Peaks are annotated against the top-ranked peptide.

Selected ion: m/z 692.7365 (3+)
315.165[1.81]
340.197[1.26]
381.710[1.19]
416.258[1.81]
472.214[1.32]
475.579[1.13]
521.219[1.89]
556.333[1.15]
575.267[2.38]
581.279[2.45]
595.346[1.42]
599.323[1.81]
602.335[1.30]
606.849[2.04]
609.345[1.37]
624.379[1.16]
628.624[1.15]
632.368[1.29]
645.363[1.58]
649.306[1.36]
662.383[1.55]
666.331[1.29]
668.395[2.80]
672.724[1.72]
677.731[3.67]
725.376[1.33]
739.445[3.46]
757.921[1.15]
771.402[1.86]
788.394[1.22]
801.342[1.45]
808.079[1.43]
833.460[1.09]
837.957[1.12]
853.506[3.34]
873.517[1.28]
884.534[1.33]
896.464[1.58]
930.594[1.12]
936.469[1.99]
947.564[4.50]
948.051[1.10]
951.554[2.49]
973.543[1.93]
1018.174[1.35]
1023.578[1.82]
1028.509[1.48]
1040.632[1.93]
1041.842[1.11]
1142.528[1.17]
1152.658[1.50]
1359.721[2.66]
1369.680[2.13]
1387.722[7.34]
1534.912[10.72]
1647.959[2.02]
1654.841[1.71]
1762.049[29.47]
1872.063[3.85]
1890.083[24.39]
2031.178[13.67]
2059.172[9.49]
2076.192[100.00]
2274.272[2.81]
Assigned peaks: none
Best match: no confident match

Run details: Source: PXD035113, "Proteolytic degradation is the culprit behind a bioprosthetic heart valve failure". Organism(s): Homo sapiens. The peptides come from proteins digested with trypsin. Instrument of acquisition: maXis.